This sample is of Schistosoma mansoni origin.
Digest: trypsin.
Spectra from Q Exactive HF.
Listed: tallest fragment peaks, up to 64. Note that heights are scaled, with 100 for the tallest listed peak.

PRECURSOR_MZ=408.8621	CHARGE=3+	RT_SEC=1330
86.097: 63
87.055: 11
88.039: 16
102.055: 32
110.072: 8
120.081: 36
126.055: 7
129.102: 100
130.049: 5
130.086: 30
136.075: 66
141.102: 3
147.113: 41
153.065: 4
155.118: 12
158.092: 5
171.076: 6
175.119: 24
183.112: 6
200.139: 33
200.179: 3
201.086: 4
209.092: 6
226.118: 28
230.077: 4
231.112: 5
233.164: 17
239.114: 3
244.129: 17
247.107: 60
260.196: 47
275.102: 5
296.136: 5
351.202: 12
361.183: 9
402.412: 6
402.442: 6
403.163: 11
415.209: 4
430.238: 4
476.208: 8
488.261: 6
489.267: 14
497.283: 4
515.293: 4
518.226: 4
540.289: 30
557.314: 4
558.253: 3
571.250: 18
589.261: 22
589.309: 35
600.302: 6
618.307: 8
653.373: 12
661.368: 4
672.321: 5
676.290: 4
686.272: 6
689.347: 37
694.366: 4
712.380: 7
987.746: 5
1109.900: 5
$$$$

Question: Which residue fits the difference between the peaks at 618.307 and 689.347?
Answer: The distance between the peaks is 71.040, which fits the residue mass of alanine (A), 71.037.

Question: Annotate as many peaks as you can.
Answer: 86.097: imm L/I, 87.055: imm N, 88.039: imm D, 102.055: a1, 129.102: y1-18, 130.086: y1-17, 136.075: imm Y, 147.113: y1, 260.196: y2, 275.102: b2-18, 489.267: y4, 518.226: b4-18, 589.261: b5-18, 600.302: y5-18, 618.307: y5, 672.321: y6-17, 689.347: y6

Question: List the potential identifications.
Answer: EYDKAENDLK [high, 99%]

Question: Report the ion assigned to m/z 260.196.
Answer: m/z 260.196 corresponds to y2, i.e. the last 2 residues (LK), charge 1+.

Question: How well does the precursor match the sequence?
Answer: Error in ppm: -2.1 (calculated m/z 408.8629).